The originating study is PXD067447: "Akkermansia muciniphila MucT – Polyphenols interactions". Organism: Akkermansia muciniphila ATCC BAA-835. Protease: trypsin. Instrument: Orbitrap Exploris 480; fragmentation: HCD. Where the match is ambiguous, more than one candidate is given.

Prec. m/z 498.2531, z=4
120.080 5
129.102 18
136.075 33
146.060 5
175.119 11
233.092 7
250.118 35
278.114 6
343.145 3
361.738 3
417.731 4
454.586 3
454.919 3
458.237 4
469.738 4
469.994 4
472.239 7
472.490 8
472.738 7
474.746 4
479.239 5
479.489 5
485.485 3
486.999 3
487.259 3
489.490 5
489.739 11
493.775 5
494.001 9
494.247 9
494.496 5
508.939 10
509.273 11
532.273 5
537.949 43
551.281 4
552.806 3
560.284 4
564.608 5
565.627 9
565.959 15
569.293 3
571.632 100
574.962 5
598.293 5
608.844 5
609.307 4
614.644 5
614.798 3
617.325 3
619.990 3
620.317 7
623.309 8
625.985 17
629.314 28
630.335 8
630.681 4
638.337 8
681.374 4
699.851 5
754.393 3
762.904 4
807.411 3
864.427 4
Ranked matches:
1. NYTSYKERNPVGSYRR, probability 0.99
Mods: none | Error: +0.8 ppm | Matched intensity: 52% | Cleavages seen: 10 of 15 | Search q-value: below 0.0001 | Protein match: beta-galactosidase (Amuc_0824, B2UQC2) | Order taken from the database: R8-N9, P10-V11, G12-R15
Labelled peaks:
120.080 5 none
129.102 18 none
136.075 33 imm Y
146.060 5 none
175.119 11 y1+
233.092 7 none
250.118 35 a2+
278.114 6 b2+
343.145 3 none
361.738 3 none
417.731 4 y7++
454.586 3 y11+++
454.919 3 y11+++ isotope
458.237 4 none
469.738 4 y15++++
469.994 4 none
472.239 7 none
472.490 8 none
472.738 7 none
474.746 4 none
479.239 5 none
479.489 5 none
485.485 3 none
486.999 3 none
487.259 3 none
489.490 5 none
489.739 11 none
493.775 5 none
494.001 9 none
494.247 9 none
494.496 5 none
508.939 10 y12+++
509.273 11 y12+++ isotope
532.273 5 none
537.949 43 y13+++
551.281 4 none
552.806 3 y9++
560.284 4 none
564.608 5 none
565.627 9 none
565.959 15 none
569.293 3 none
571.632 100 y14+++
574.962 5 none
598.293 5 none
608.844 5 none
609.307 4 none
614.644 5 none
614.798 3 none
617.325 3 y10++
619.990 3 none
620.317 7 none
623.309 8 none
625.985 17 y15+++
629.314 28 none
630.335 8 none
630.681 4 none
638.337 8 y5+
681.374 4 y11++
699.851 5 none
754.393 3 y12-NH3++
762.904 4 y12++
807.411 3 none
864.427 4 none